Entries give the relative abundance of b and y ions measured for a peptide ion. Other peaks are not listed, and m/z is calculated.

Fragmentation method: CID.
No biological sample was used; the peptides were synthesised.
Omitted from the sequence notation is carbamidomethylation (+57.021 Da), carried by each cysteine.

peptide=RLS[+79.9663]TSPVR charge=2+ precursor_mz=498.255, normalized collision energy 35
175.119 [300] <y1>
229.640 [80] <y4²⁺>
270.192 [340] <b2>
274.187 [20] <y2>
280.164 [10] <y5²⁺>
313.139 [120] <b5²⁺>
361.665 [30] <b6²⁺>
363.663 [30] <y6²⁺>
371.240 [450] <y3>
411.199 [70] <b7²⁺>
420.205 [70] <y7²⁺>
437.191 [30] <b3>
458.272 [999] <y4>
538.238 [30] <b4>
559.320 [599] <y5>
625.271 [110] <b5>
722.323 [20] <b6>
726.318 [220] <y6>
821.392 [180] <b7>
839.402 [50] <y7>

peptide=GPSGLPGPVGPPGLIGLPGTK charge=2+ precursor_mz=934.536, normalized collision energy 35
402.235 [150] <y4>
412.219 [50] <b5>
566.293 [10] <b7>
572.340 [60] <y6>
651.893 [30] <y14²⁺>
685.424 [20] <y7>
728.930 [999] <y16²⁺>
762.414 [90] <b9>
785.472 [20] <y17²⁺>
813.983 [20] <y18²⁺>
819.436 [60] <b10>
916.489 [10] <b11>
952.583 [10] <y10>
1049.635 [180] <y11>
1106.657 [210] <y12>
1183.647 [20] <b14>
1205.725 [10] <y13>
1296.731 [60] <b15>
1302.778 [70] <y14>
1353.753 [20] <b16>
1359.799 [40] <y15>
1456.852 [390] <y16>
1466.837 [200] <b17>

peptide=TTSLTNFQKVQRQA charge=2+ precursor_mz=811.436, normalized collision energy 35
290.135 [12] <b3>
374.215 [232] <y3>
403.219 [23] <b4>
429.251 [35] <y7²⁺>
502.273 [662] <y4>
502.785 [93] <y8²⁺>
504.266 [46] <b5>
511.269 [23] <b9²⁺>
559.807 [197] <y9²⁺>
601.342 [906] <y5>
610.331 [372] <y10²⁺>
618.309 [46] <b6>
624.833 [46] <b11²⁺>
666.873 [407] <y11²⁺>
702.883 [662] <b12²⁺>
710.389 [999] <y12²⁺>
729.437 [859] <y6>
760.913 [221] <y13²⁺>
765.378 [174] <b7>
766.913 [639] <b13²⁺>
857.495 [581] <y7>
893.436 [58] <b8>
1004.564 [569] <y8>
1021.531 [105] <b9>
1118.607 [569] <y9>
1120.600 [523] <b10>
1219.654 [511] <y10>
1248.658 [186] <b11>
1332.738 [58] <y11>
1404.759 [46] <b12>
1419.770 [81] <y12>

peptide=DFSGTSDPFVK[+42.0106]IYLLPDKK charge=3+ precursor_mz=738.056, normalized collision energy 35
263.103 [60] <b2>
275.208 [20] <y2>
350.135 [40] <b3>
487.287 [10] <y4>
508.204 [30] <b5>
595.236 [10] <b6>
600.372 [10] <y5>
710.263 [20] <b7>
713.456 [20] <y6>
751.953 [40] <y12²⁺>
807.316 [50] <b8>
809.466 [50] <y13²⁺>
852.982 [300] <y14²⁺>
863.440 [20] <b15²⁺>
876.519 [10] <y7>
903.506 [140] <y15²⁺>
932.017 [250] <y16²⁺>
975.533 [999] <y17²⁺>

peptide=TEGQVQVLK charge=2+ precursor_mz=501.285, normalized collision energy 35
359.265 [150] <y3>
450.761 [30] <y8²⁺>
487.324 [230] <y4>
515.246 [90] <b5>
586.392 [390] <y5>
643.305 [40] <b6>
714.451 [160] <y6>
742.373 [70] <b7>
771.472 [999] <y7>
855.457 [110] <b8>
900.515 [30] <y8>

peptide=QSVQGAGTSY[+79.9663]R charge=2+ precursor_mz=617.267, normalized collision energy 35
216.098 [40] <b2>
315.166 [110] <b3>
332.129 [10] <y5²⁺>
418.149 [90] <y2>
443.225 [90] <b4>
460.187 [350] <y8²⁺>
500.246 [60] <b5>
505.181 [230] <y3>
509.721 [90] <y9²⁺>
553.237 [60] <y10²⁺>
571.283 [50] <b6>
606.228 [100] <y4>
663.250 [839] <y5>
729.353 [20] <b8>
734.287 [240] <y6>
791.308 [999] <y7>
816.385 [20] <b9>
919.367 [70] <y8>
1018.435 [70] <y9>
1105.467 [20] <y10>

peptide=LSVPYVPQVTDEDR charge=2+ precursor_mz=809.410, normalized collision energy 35
529.759 [30] <y9²⁺>
560.308 [10] <b5>
635.263 [20] <y5>
659.376 [50] <b6>
659.817 [999] <y11²⁺>
709.352 [150] <y12²⁺>
959.443 [619] <y8>
1058.511 [50] <y9>
1221.575 [20] <y10>
1318.627 [150] <y11>

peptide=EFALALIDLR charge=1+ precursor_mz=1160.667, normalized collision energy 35
403.230 [116] <y3>
516.314 [70] <y4>
532.277 [46] <b5>
629.398 [116] <y5>
645.361 [256] <b6>
700.435 [256] <y6>
758.445 [116] <b7>
813.519 [349] <y7>
873.472 [139] <b8>
884.556 [256] <y8>
986.556 [139] <b9>
1031.625 [999] <y9>

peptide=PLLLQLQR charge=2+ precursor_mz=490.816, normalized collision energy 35
175.119 [70] <y1>
211.144 [440] <b2>
303.178 [120] <y2>
324.228 [320] <b3>
329.206 [30] <y5²⁺>
385.748 [30] <y6²⁺>
416.262 [220] <y3>
437.312 [250] <b4>
442.290 [210] <y7²⁺>
544.320 [430] <y4>
565.371 [90] <b5>
657.404 [659] <y5>
678.455 [100] <b6>
770.488 [999] <y6>
806.513 [50] <b7>
883.572 [110] <y7>